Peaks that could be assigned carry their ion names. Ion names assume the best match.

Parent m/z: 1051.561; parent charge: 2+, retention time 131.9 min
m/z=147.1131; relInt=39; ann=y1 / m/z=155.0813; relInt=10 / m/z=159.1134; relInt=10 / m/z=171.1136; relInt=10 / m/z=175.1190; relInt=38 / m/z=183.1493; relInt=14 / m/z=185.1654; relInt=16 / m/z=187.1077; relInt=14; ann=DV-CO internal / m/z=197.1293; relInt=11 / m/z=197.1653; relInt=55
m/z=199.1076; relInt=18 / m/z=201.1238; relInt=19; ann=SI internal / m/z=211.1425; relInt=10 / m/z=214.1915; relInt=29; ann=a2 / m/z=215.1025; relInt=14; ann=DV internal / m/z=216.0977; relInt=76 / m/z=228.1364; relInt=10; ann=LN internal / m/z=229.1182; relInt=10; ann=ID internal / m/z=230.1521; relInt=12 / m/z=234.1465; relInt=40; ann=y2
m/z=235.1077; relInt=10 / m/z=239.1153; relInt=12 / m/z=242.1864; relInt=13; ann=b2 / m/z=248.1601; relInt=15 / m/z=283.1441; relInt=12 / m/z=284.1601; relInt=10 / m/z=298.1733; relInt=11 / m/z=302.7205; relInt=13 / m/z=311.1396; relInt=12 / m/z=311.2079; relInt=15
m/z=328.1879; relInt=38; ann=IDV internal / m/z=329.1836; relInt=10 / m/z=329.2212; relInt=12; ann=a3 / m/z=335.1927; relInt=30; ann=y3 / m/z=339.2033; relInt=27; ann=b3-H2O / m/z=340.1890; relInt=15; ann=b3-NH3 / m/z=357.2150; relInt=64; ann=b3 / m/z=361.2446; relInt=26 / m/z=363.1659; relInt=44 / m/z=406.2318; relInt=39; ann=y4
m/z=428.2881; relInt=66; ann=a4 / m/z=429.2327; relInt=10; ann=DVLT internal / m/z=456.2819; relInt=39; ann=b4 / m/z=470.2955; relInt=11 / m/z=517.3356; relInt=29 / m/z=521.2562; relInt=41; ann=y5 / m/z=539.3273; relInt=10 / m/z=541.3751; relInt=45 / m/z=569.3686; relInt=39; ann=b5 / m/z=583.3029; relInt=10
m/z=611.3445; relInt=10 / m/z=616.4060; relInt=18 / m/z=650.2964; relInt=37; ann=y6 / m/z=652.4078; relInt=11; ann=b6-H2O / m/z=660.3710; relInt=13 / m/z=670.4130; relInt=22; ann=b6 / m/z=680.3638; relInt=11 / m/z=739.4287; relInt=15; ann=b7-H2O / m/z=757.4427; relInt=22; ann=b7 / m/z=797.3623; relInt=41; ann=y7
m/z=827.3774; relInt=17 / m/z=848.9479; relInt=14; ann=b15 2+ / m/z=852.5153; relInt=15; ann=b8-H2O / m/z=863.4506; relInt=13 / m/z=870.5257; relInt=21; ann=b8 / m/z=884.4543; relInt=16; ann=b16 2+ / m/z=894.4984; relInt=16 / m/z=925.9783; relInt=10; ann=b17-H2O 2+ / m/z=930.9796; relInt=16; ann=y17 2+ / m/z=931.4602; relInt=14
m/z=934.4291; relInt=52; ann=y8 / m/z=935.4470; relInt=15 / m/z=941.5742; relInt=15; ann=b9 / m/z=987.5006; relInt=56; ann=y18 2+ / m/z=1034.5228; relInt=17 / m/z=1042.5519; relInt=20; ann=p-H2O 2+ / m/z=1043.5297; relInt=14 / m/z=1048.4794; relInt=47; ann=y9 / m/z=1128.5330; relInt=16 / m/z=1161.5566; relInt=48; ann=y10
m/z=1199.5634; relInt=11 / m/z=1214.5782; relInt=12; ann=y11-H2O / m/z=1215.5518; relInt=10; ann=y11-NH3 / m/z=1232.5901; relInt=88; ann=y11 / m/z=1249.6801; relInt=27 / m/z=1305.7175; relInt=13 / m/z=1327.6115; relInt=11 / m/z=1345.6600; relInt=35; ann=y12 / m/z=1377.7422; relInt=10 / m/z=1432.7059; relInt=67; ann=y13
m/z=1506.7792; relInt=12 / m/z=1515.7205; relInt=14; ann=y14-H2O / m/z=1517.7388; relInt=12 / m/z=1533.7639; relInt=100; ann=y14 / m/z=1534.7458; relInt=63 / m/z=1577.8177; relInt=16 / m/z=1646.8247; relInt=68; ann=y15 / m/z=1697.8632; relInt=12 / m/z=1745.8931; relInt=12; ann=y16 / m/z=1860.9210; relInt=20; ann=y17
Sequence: KIDVLTSIALNHFEDATSK
Confidence: firm
Other contenders: -
Formula: C93H152N24O31
Calculated mass: 2101.1055 Da
Intensity explained: 62%
Cleavages seen: 18 of 18
Protein match: Protein containing ALS2cr12 (ALS2CR12) signature (B0507.8, Q22882)
Location: 93-111
Precursor neutral mass: 2101.107 Da
Probable co-eluting peptide: TNFYAEQGGQIYDVGVLTK, charge 2, m/z 1052.03; its peaks: 216.10 [b2], 248.16 [y2], 361.24 [y3], 363.17 [b3], 517.34 [y5], 616.41 [y6], 894.50 [y8], 1249.68 [y12], 1377.74 [y13], 1506.78 [y14], 1577.82 [y15]

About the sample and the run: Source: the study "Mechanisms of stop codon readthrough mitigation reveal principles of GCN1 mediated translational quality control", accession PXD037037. The study's record names Caenorhabditis elegans and Homo sapiens. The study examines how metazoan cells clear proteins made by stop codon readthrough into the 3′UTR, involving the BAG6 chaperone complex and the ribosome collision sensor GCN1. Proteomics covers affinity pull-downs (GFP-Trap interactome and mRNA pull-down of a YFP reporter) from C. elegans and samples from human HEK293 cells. Proteins were subjected to digestion with trypsin. Acquisition details: instrument Q Exactive HF, fragmentation HCD.